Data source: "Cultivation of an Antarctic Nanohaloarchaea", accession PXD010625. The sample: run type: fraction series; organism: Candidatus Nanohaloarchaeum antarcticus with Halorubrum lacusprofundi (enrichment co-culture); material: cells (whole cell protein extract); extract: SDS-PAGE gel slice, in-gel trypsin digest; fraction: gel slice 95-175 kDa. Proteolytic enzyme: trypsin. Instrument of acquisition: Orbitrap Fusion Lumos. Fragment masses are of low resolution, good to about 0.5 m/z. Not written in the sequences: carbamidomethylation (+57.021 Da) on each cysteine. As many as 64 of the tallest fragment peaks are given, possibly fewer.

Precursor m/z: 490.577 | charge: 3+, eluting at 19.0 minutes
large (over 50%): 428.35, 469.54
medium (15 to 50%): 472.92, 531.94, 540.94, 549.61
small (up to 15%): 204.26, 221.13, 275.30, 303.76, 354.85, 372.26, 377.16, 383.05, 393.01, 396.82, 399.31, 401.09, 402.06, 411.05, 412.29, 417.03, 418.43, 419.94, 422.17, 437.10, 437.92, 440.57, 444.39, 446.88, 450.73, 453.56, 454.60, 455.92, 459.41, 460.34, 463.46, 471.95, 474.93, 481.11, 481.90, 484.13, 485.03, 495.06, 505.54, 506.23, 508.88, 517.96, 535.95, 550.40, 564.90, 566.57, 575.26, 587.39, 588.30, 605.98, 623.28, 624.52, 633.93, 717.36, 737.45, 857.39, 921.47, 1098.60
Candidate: RGVVHGM[+15.9949]EESPAGK, high, 99%
PTMs: oxidation on M7 | Elemental formula: C60H100N20O21S | Monoisotopic mass: 1468.7093 Da | Share of listed intensity explained: 24% | Bond coverage: 7 of 13 | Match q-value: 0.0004 | Precursor neutral mass: 1468.709 Da
Peak annotations: 204.26 is y(2) +GK; 372.26 is y(4) +PA; 459.41 is y(5) +S; 717.36 is y(7) +EE; 921.47 is y(9) +GM[+15.9949]; 419.94 is y(12) 3+ +VVH; 412.29 is b(4); 377.16 is b(7) 2+ +HGM[+15.9949]; 506.23 is b(9) 2+ +EE; 1098.60 is b(10) +S; 633.93 is b(12) 2+ +PA; 540.94 is b(10)-H2O 2+; 275.30 is y(3) or b(5) 2+; 549.61 is b(10) 2+ or b(5); 485.03 is precursor-H2O 3+